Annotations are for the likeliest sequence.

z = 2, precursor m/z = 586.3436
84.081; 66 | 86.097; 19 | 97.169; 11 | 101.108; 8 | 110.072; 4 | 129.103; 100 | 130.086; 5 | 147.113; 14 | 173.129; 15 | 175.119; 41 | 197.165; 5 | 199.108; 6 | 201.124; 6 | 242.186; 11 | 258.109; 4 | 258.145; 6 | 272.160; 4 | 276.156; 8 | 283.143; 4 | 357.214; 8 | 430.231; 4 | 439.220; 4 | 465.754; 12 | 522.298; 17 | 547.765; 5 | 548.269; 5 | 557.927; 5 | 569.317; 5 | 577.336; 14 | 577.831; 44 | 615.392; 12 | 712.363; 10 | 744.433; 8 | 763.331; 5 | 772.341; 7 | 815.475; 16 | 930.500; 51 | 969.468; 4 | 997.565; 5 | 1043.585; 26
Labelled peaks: 84.081 = imm(K-NH3) | 86.097 = imm(L/I) | 101.108 = a1 | 175.119 = y1 | 242.186 = b2 | 258.109 = int. EQ | 357.214 = b3 | 465.754 = y8++ | 522.298 = y9++ | 577.336 = p-H2O++ | 577.831 = p-NH3++ | 615.392 = y5 | 744.433 = y6 | 815.475 = y7 | 930.500 = y8 | 997.565 = b9 | 1043.585 = y9
Candidate sequences: {"KLDAEQIAKR": "99%"}
Mods: none
Molecular formula: C50H90N16O16
Calculated mass: 1170.6721 Da
Precursor error: +0.5 ppm
Bond coverage: 6 of 9
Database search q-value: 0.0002
Protein: Eukaryotic translation initiation factor 3 subunit A (eIF3a, Q9VN25)
Protein's organism: Drosophila melanogaster
Measured neutral mass: 1170.673 Da
Residues the ladder does not order: Q6-K9

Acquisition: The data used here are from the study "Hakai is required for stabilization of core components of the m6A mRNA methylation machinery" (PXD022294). The sample was taken from Drosophila melanogaster. Recorded for this sample: strain: S2R+; material: cells; genotype: control knockdown (lacZ dsRNA). Enzymatic digestion was performed using trypsin. Run on Q Exactive Plus, fragmented with HCD.